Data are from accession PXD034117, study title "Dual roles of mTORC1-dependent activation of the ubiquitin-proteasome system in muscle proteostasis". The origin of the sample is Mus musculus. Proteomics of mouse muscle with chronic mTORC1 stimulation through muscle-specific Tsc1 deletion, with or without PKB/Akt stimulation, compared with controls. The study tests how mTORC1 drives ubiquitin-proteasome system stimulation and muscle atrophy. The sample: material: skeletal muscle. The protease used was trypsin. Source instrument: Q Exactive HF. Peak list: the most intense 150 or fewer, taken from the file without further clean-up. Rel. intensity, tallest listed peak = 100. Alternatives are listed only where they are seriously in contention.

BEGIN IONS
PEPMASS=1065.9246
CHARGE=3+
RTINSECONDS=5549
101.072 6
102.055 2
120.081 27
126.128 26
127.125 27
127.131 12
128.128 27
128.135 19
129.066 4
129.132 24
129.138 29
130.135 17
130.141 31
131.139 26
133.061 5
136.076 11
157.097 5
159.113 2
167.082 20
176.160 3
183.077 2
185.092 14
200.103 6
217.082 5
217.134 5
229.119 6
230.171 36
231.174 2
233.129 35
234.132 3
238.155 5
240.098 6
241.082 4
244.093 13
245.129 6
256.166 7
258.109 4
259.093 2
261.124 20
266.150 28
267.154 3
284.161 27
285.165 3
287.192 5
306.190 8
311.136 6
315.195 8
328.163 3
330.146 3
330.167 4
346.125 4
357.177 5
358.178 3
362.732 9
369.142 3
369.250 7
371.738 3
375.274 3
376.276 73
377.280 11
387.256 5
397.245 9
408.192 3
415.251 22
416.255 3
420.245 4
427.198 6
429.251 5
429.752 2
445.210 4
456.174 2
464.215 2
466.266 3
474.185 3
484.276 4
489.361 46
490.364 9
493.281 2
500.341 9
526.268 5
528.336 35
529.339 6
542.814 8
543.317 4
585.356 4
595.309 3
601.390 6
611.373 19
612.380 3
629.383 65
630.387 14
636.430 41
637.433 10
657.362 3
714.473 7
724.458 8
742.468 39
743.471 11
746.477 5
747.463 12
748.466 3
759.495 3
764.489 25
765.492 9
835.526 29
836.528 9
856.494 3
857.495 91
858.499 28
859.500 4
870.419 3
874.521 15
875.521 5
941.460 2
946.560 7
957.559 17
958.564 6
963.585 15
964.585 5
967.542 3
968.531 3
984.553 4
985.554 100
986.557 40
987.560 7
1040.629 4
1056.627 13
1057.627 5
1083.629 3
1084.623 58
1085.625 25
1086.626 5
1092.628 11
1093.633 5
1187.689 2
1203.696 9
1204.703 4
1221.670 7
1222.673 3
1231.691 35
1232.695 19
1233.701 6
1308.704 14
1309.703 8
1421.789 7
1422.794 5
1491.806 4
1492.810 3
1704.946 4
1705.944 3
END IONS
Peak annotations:
y1 +K[TMT6plex] 376.28
y2 +L 489.36
y3 +F 636.43
y4 +Q 764.49
y5 +A 835.53
y6 +Q 963.59
y7 +E 1092.63
y8 +E 1221.67
y9 +S 1308.70
y10 +L 1421.79
y13 +PSV 1704.95
b1 +[TMT6plex]-G 287.19
b2 +Q 415.25
b3 +L 528.34
b4 +T 629.38
b5 +I 742.47
b6 +D 857.50
b7 +Q 985.55
b8 +V 1084.62
b9 +F 1231.69
b11 +PY 1491.81
y4-H2O 746.48
y4-NH3 747.46
y6-NH3 946.56
b2-H2O 397.25
b4-H2O 611.37
b5-H2O 724.46
b7-H2O 967.54
b7-NH3 968.53
a2 387.26
a3 500.34
a4 601.39
a5 714.47
a7 957.56
a8 1056.63
a9 1203.70
internal-PS-CO 157.10
internal-PS-H2O 167.08
internal-PS 185.09
internal-QA 200.10
internal-SE 217.08
internal-FP-CO 217.13
internal-ID 229.12
internal-PY-CO 233.13
internal-EQ-H2O 240.10
internal-EE-H2O 241.08
internal-DQ 244.09
internal-FP 245.13
internal-EQ 258.11
internal-EE 259.09
internal-PY 261.12
internal-PSV-H2O 266.15
internal-PSV 284.16
internal-QAQ 328.16
internal-TID 330.17
internal-SEE 346.13
internal-IDQ 357.18
internal-PYP 358.18
internal-FPY 408.19
internal-PYPS 445.21
internal-SEEQ 474.19
internal-PSVLS 484.28
internal-PYPSVL 657.36
imm(Q) 101.07
imm(E) 102.06
imm(F) 120.08
imm(Y) 136.08
tag ion 230.17
reporter ion 126.13
reporter ion 127.13
reporter ion 127.13
reporter ion 128.13
reporter ion 128.14
reporter ion 129.13
reporter ion 129.14
reporter ion 130.14
reporter ion 130.14
reporter ion 131.14
tag ion isotope 231.17
internal-PY-CO isotope 234.13
internal-PSV-H2O isotope 267.15
internal-PSV isotope 285.17
y1 isotope 377.28
b2 isotope 416.26
y2 isotope 490.36
b3 isotope 529.34
b4-H2O isotope 612.38
b4 isotope 630.39
y3 isotope 637.43
b5 isotope 743.47
y4-NH3 isotope 748.47
y4 isotope 765.49
y5 isotope 836.53
b6 isotope 858.50
b6 2nd isotope 859.50
a7 isotope 958.56
y6 isotope 964.59
b7 isotope 986.56
b7 2nd isotope 987.56
a8 isotope 1057.63
b8 isotope 1085.63
b8 2nd isotope 1086.63
y7 isotope 1093.63
a9 isotope 1204.70
y8 isotope 1222.67
b9 isotope 1232.70
b9 2nd isotope 1233.70
y9 isotope 1309.70
y10 isotope 1422.79
b11 isotope 1492.81
y13 isotope 1705.94
Peptide candidates:
1. [TMT6plex]-GQLTIDQVFPYPSVLSEEQAQFLK[TMT6plex] (99%)
Formula: C142[13C]8H233N31[15N]2O43
Error: +7.8 ppm
Explained intensity: 91%
Bonds covered: 20 of 23
From protein: Very long-chain specific acyl-CoA dehydrogenase, mitochondrial (Acadvl, P50544)
Location: 81-104
Neutral mass: 3194.752 Da